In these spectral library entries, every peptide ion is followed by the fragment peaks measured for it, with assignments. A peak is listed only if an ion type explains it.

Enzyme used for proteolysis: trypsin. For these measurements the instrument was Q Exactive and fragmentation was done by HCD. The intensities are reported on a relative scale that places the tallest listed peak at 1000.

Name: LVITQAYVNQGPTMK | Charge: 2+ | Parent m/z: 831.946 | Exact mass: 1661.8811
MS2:
101.071 93 immonium Q
129.102 145 y1-H2O+
130.086 92 y1-NH3+
136.076 97 immonium Y
147.112 153 y1+
155.081 36 internal GP
185.165 854 a2+
187.144 83 internal IT-CO
197.128 100 internal IT-H2O
200.102 49 internal QA
212.102 80 internal TQ-H2O
213.160 1000 b2+
215.138 249 internal IT
230.113 251 internal TQ
235.108 72 internal AY
278.153 102 y2+
283.140 63 internal QGP
300.127 43 internal NQG
301.150 189 internal TQA
314.206 70 internal VIT
325.187 116 internal ITQ-H2O
326.242 124 b3+
343.197 167 internal ITQ
409.279 45 b4-H2O+
427.290 64 b4+
476.252 151 y4+
533.274 308 y5+
608.375 51 b6-H2O+
609.801 42 y11-H2O++
626.384 37 b6+
643.319 72 y6-H2O+
644.306 67 y6-NH3+
661.332 92 y6+
758.341 48 y7-NH3+
775.375 313 y7+
874.444 226 y8+
1037.507 243 y9+
1108.546 182 y10+
1219.576 53 y11-NH3+
Probability correct: 99%

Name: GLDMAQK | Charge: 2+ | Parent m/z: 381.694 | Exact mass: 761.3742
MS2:
101.071 57 immonium Q
104.053 19 immonium M
129.102 127 y1-H2O+
130.086 60 y1-NH3+
143.117 1000 a2+
147.112 113 y1+
171.112 157 b2+
175.088 11 internal MA-CO
200.102 64 internal AQ
203.084 12 internal MA
219.079 106 internal DM-CO
229.117 12 internal LD
247.074 174 internal DM
257.159 73 y2-H2O+
258.144 139 a3+
275.170 56 y2+
286.139 33 b3+
318.110 92 internal DMA
329.180 13 y3-NH3+
331.142 14 internal MAQ
346.206 121 y3+
477.246 86 y4+
574.263 19 y5-H2O+
575.246 16 y5-NH3+
592.272 230 y5+
Probability correct: 99%

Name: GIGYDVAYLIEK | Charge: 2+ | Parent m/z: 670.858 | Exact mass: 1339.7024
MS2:
102.055 25 immonium E
129.102 165 y1-H2O+
130.086 75 y1-NH3+
136.075 385 immonium Y
143.118 1000 a2+
147.112 114 y1+
171.112 301 b2+
187.108 43 internal DV-CO
193.097 256 internal GY-CO
207.113 22 internal AY-CO
215.103 37 internal DV
221.092 105 internal GY
227.175 23 internal LI
228.133 144 b3+
235.107 73 internal AY
249.161 29 internal YL-CO
258.144 122 y2-H2O+
276.156 78 y2+
277.153 40 internal YL
279.098 27 internal YD
286.139 61 internal DVA
334.175 41 internal IGY
336.118 131 internal GYD
348.190 77 internal AYL
389.239 112 y3+
447.258 26 internal VAYL
449.200 66 internal IGYD
502.324 90 y4+
506.225 30 b5+
662.353 26 parent-NH3++
665.386 73 y5+
736.419 135 y6+
835.490 73 y7+
950.512 122 y8+
1170.606 74 y10+
Probability correct: 99%

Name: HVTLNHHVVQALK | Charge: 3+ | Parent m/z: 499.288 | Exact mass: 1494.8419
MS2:
101.071 63 immonium Q
110.063 38 b2-H2O++
110.071 1000 immonium H
129.102 383 y1-H2O+
130.086 287 y1-NH3+
147.112 379 y1+
187.144 45 internal TL-CO
197.128 50 internal TL-H2O
201.124 47 internal VT
209.139 222 a2+
215.138 41 internal TL
228.133 45 internal LN
237.133 217 b2+
260.196 64 y2+
299.170 38 internal VQA
397.746 70 y7++
411.703 39 b7-NH3++
420.217 127 b7++
459.291 34 y4+
469.749 81 b8++
519.284 39 b9++
558.356 59 y5+
565.308 47 b5+
583.314 61 b10++
674.371 63 a6+
702.361 91 b6+
Probability correct: 99%